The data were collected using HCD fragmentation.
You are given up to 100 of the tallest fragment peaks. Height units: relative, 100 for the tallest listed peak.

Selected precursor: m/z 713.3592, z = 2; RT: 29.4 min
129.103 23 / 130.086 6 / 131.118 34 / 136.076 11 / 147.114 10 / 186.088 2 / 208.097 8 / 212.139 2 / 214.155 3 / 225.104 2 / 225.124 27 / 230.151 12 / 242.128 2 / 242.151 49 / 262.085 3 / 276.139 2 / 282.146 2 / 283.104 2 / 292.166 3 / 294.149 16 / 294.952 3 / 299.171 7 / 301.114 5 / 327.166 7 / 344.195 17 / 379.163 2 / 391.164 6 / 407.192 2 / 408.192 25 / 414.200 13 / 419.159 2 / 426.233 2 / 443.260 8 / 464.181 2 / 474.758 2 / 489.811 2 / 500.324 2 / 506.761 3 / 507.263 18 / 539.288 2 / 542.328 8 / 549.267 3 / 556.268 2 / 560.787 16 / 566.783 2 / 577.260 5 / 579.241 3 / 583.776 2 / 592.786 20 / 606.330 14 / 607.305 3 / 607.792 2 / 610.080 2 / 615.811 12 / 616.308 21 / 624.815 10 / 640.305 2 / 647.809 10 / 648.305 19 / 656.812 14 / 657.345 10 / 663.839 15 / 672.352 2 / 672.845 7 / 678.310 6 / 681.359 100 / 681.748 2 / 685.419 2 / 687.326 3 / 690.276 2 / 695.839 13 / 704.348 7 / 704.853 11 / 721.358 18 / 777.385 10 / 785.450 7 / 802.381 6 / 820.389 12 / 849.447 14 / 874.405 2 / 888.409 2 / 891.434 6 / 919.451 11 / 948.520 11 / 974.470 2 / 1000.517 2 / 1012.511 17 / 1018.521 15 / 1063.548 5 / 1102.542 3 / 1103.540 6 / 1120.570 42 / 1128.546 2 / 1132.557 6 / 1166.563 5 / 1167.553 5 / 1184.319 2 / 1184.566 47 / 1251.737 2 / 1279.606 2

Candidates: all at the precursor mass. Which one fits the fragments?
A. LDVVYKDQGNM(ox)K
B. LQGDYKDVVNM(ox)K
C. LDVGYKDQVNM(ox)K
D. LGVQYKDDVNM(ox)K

Candidate B: LQGDYKDVVNM(ox)K. Matches among the b and y ions: 9 for A, 23 for B, 11 for C and 11 for D.

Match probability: 0.99
Peak annotations: 129.10 = y1-H2O, 130.09 = y1-NH3, 136.08 = Y immonium, 147.11 = y1, 186.09 = internal QG, 214.16 = a2, 225.12 = b2-NH3, 230.15 = y2-CH4SO, 242.15 = b2, 262.09 = internal NM(ox), 276.14 = y2-H2O, 282.15 = b3-NH3, 292.17 = internal YK, 294.15 = y2, 299.17 = b3, 301.11 = internal QGD, 344.20 = y3-CH4SO, 391.16 = y3-NH3, 407.19 = internal DYK, 408.19 = y3, 414.20 = b4, 443.26 = y4-CH4SO, 464.18 = internal QGDY, 506.76 = y8²⁺, 507.26 = y4, 542.33 = y5-CH4SO, 549.27 = a5, 560.79 = y10-CH4SO²⁺, 566.78 = b10²⁺, 577.26 = b5, 583.78 = y10-H2O²⁺, 592.79 = y10²⁺, 606.33 = y5, 624.82 = y11-CH4SO²⁺, 640.31 = b11²⁺, 647.81 = y11-H2O²⁺, 648.31 = y11-NH3²⁺, 656.81 = y11²⁺, 681.36 = prec-CH4SO²⁺, 704.35 = prec-H2O²⁺, 704.85 = prec-NH3²⁺, 721.36 = y6, 785.45 = y7-CH4SO, 802.38 = b7-H2O, 820.39 = b7, 849.45 = y7, 919.45 = b8, 948.52 = y8-CH4SO, 1000.52 = b9-H2O, 1012.51 = y8, 1018.52 = b9, 1063.55 = y9-CH4SO, 1120.57 = y10-CH4SO, 1132.56 = b10, 1166.56 = y10-H2O, 1167.55 = y10-NH3, 1184.57 = y10, 1279.61 = b11